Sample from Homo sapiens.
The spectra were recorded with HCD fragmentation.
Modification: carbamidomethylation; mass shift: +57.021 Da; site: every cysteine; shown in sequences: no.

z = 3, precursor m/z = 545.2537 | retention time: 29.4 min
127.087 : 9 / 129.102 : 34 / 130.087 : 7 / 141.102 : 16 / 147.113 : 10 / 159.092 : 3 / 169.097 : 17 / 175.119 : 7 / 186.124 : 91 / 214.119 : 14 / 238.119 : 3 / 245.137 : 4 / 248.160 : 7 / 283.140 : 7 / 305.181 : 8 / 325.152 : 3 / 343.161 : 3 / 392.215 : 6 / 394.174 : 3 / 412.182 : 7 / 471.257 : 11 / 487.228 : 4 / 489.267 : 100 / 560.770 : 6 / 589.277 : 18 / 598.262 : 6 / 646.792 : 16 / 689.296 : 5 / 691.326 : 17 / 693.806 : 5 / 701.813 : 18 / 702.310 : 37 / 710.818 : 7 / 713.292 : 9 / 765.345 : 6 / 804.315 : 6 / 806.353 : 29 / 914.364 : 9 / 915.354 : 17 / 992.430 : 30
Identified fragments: y1 +K at 147.11, y2 +T at 248.16, y3 +G at 305.18, y4 +S at 392.22, y5 +P at 489.27, y5^2 at 245.14, y7 +SD at 691.33, y8 +D at 806.35, y9 +W at 992.43, y10^2 +K at 560.77, y11^2 +G at 589.28, y12^2 +N(deam) at 646.79, y13^2 +Q at 710.82, b2 +NV at 214.12, b13^2 at 693.81, y1-18 at 129.10, y1-17 at 130.09, y5-18 at 471.26, y13-18^2 at 701.81, y13-17^2 at 702.31, b3-17 at 325.15, a2 at 186.12, int(VQN(deam)) at 343.16, int(N(deam)GKW) at 487.23, imm(W) at 159.09
Candidate: NVQN(deam)GKWDSDPSGTK (confidence 95%)
Mods: deamidation on N4 | Explained intensity: 79% | Cleavages seen: 12 of 14 | From protein: Amyloid-beta precursor protein (APP, P05067) | Location: 46-60 | Observed mass: 1632.739 Da | Residues whose order the peaks leave open: N1-V2, S9-D10